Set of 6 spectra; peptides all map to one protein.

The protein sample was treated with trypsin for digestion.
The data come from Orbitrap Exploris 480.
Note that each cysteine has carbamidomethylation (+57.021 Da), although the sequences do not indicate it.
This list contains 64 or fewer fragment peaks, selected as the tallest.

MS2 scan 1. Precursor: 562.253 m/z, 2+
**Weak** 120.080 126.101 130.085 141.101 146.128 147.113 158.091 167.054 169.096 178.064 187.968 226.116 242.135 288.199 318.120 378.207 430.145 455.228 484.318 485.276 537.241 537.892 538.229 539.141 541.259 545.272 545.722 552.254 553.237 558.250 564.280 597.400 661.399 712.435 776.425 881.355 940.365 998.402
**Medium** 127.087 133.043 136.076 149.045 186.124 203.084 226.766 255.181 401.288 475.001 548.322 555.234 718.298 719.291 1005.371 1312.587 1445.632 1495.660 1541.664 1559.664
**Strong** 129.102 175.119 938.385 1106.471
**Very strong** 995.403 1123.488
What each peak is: 133.04 [immonium C(cam)], 136.08 [immonium Y], 158.09 [y1-NH3+], 169.10 [b2-NH3+], 175.12 [y1+], 186.12 [b2+], 226.12 [b3-NH3+], 318.12 [y2-NH3+], 555.23 [y4+], 718.30 [y5+], 881.36 [y6+], 938.39 [y7+], 995.40 [y8+]
Sequences that fit:
- KGGYYGYCR	confident

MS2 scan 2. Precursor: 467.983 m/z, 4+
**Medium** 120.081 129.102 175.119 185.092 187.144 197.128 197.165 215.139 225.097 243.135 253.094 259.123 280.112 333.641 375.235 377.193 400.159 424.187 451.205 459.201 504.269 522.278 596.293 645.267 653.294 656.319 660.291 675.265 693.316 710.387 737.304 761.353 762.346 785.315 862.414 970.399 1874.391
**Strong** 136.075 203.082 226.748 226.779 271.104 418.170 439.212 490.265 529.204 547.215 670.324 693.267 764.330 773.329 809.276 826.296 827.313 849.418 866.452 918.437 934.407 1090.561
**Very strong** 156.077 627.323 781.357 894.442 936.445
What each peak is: 120.08 [immonium F], 156.08 [y1+], 187.14 [LT-CO internal], 197.13 [LT-H2O internal], 215.14 [LT internal], 225.10 [SH internal], 243.14 [IE internal], 253.09 [y2-H2O+], 271.10 [y2+], 400.16 [y3-H2O+], 418.17 [y3+], 439.21 [b8-NH3++], 504.27 [b9++], 529.20 [y4-H2O+], 547.22 [y4+], 653.29 [b6+], 660.29 [y5+], 761.35 [y6+], 764.33 [b7-NH3+], 781.36 [b7+], 862.41 [y15-NH3++], 866.45 [a8+], 894.44 [b8+], 1090.56 [b10-H2O+]
Sequences that fit:
- KSHDNAQLLTTIEFDH	confident

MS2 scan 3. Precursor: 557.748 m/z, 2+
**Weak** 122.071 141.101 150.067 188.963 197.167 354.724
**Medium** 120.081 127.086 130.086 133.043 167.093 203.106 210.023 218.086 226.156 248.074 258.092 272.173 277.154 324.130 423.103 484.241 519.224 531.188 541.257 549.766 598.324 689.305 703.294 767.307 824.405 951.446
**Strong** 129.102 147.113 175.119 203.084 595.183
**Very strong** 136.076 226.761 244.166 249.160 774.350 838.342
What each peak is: 129.10 [y1-H2O+], 130.09 [y1-NH3+], 133.04 [immonium C(cam)], 136.08 [immonium Y], 147.11 [y1+], 226.16 [y2-H2O+], 244.17 [y2+], 249.16 [a2+], 277.15 [b2+], 423.10 [M[+15.9949]CD internal], 519.22 [y4+], 767.31 [y6+], 774.35 [y7-CH4SO+], 838.34 [y7+]
Sequences that fit:
- YIATM[+15.9949]CDPK	confident

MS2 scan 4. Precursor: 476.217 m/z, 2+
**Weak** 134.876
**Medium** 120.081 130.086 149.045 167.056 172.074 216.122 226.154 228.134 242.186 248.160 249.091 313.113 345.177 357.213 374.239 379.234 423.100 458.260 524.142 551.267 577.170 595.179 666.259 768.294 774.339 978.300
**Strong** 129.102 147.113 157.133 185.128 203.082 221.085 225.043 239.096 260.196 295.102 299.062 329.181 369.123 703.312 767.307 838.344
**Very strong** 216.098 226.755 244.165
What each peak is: 129.10 [y1-H2O+], 130.09 [y1-NH3+], 147.11 [y1+], 157.13 [a2+], 185.13 [b2+], 226.15 [y2-H2O+], 244.17 [y2+], 423.10 [M[+15.9949]CD internal], 666.26 [y5+], 703.31 [y6-CH4SO+], 767.31 [y6+], 838.34 [y7+]
Sequences that fit:
- IATM[+15.9949]CDPK	confident

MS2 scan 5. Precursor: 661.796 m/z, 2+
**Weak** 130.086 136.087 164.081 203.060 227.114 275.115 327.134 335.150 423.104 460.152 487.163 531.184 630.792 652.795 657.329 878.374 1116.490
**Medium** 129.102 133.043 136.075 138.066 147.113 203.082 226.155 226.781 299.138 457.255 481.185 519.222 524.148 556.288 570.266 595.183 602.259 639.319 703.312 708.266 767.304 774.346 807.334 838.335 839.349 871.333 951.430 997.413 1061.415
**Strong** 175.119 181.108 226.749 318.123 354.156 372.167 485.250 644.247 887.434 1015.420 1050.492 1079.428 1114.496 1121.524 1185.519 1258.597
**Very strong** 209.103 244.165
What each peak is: 129.10 [y1-H2O+], 130.09 [y1-NH3+], 133.04 [immonium C(cam)], 136.08 [immonium Y], 147.11 [y1+], 181.11 [a2+], 209.10 [b2+], 226.16 [y2-H2O+], 244.17 [y2+], 354.16 [b3-H2O+], 372.17 [b3+], 457.26 [a4+], 485.25 [b4+], 519.22 [y4+], 524.15 [TM[+15.9949]CD internal], 556.29 [b5+], 602.26 [y5-CH4SO+], 639.32 [b6-H2O+], 652.80 [precursor-H2O++], 657.33 [b6+], 703.31 [y6-CH4SO+], 767.30 [y6+], 774.35 [y7-CH4SO+], 838.34 [y7+], 887.43 [y8-CH4SO+], 951.43 [y8+], 1050.49 [y9-CH4SO+], 1061.42 [b9-H2O+], 1079.43 [b9+], 1114.50 [y9+], 1121.52 [y10-CH4SO+], 1185.52 [y10+]
Sequences that fit:
- HAYIATM[+15.9949]CDPK	confident

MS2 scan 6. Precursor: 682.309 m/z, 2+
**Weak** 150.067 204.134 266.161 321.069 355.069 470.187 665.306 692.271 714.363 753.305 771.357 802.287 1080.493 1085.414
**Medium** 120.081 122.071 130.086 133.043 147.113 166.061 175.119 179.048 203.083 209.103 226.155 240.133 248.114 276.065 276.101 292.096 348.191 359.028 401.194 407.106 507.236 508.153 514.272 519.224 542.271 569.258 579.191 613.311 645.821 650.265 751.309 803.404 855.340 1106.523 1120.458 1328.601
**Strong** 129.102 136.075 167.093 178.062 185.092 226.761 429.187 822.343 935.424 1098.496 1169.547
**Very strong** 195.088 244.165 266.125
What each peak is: 129.10 [y1-H2O+], 130.09 [y1-NH3+], 133.04 [immonium C(cam)], 136.08 [immonium Y], 147.11 [y1+], 167.09 [a2+], 195.09 [b2+], 209.10 [HA internal], 226.16 [y2-H2O+], 244.17 [y2+], 248.11 [b3-H2O+], 266.13 [b3+], 276.07 [CD internal], 348.19 [AYI internal], 401.19 [a4+], 407.11 [MCD internal], 429.19 [b4+], 508.15 [TMCD internal], 519.22 [y4+], 542.27 [b5+], 613.31 [b6+], 650.27 [y5+], 714.36 [b7+], 751.31 [y6+], 822.34 [y7+], 935.42 [y8+], 1080.49 [y9-H2O+], 1098.50 [y9+], 1120.46 [b10+], 1169.55 [y10+]
Sequences that fit:
- GHAYIATMCDPK	confident

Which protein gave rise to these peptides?
Snake venom metalloproteinase (A0A1L8D646, Bothrops atrox).

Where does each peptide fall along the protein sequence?
KSHDNAQLLTTIEFDH (284-299), GHAYIATMCDPK (303-314), HAYIATMCDPK (304-314), YIATMCDPK (306-314), IATMCDPK (307-314), KGGYYGYCR (534-542).

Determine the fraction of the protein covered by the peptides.
37 out of 610 residues (6%).